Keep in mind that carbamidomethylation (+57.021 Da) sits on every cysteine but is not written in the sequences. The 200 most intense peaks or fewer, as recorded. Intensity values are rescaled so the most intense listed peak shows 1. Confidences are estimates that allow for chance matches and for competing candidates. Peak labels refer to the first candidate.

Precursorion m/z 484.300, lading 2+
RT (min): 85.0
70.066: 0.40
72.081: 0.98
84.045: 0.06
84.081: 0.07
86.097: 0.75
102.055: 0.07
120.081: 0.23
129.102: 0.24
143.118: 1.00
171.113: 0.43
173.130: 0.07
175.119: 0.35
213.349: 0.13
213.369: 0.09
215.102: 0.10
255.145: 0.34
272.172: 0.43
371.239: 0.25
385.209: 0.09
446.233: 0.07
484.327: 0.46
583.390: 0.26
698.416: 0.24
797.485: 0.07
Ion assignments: [(70.066, "immonium P"), (72.081, "immonium V"), (86.097, "immonium L/I"), (143.118, "a2"), (171.113, "b2"), (175.119, "y1"), (215.102, "int(VD)"), (255.145, "y2-NH3"), (272.172, "y2"), (371.239, "y3"), (385.209, "b4"), (583.390, "y5"), (698.416, "y6"), (797.485, "y7")]
Match: GIVDVLVPR
Estimated confidence: fairly confident
Next best: GLVDVLVPR [doubtful]
Chemical formula: C44H78N12O12
Calculated mass: 966.5862 Da
Matched intensity: 79%
Neutral mass: 966.585 Da
Order not fixed by the main ion series: G1-I2, V5-L6

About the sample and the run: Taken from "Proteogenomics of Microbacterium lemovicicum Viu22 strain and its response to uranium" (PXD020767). The sample analysed here came from Microbacterium sp. LEw-1055. Experimental condition: strain: Viu22. Enzymatic digestion was performed using trypsin. Instrument: Q Exactive HF.